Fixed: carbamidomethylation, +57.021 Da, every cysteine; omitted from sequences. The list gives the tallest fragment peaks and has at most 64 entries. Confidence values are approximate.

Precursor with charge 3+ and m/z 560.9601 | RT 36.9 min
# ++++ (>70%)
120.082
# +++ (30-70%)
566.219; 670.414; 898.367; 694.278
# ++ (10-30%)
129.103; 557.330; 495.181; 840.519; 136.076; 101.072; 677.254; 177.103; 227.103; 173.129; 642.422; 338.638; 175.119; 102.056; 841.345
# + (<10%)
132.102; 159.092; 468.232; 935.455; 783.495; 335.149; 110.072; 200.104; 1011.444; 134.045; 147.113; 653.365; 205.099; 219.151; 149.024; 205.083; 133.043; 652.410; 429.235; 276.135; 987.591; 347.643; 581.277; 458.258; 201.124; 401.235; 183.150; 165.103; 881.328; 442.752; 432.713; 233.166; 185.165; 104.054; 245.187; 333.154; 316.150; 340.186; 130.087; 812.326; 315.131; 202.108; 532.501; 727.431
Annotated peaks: [(101.072, "immonium Q"), (120.082, "immonium F"), (133.043, "immonium C(cam)"), (175.119, "y1+"), (177.103, "internal GF-CO"), (200.104, "internal QA"), (205.099, "internal GF"), (276.135, "internal FQ"), (316.150, "internal TDV"), (333.154, "internal GFQ"), (335.149, "y2+"), (347.643, "y5++"), (429.235, "internal ITDV"), (458.258, "b4+"), (495.181, "y3+"), (557.330, "b5+"), (566.219, "y4+"), (642.422, "a6+"), (652.410, "b6-H2O+"), (670.414, "b6+"), (677.254, "y5-NH3+"), (694.278, "y5+"), (783.495, "b7+"), (840.519, "b8+"), (841.345, "y6+"), (898.367, "y7+"), (987.591, "b9+"), (1011.444, "y8+")]
Suggested sequence: KITDVIIGFQACCR 99%
PTMs: only the fixed ones
Chemical formula: C72H121N21O21S2
Monoisotopic mass: 1679.8487 Da
Protein: Myosin-9 (MYH9, P35579)
Taxon: Homo sapiens
Measured neutral mass: 1679.858 Da

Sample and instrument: Sample organism: Homo sapiens. Experimental condition: strain: HUVEC; material: endothelial cell lysate immunoprecipitate; treatment: VEGF; time: 10 min; extract: control IP (mouse IgG); method: nanoLC-MS/MS Q Exactive, label-free DDA. Fragmentation was done with HCD.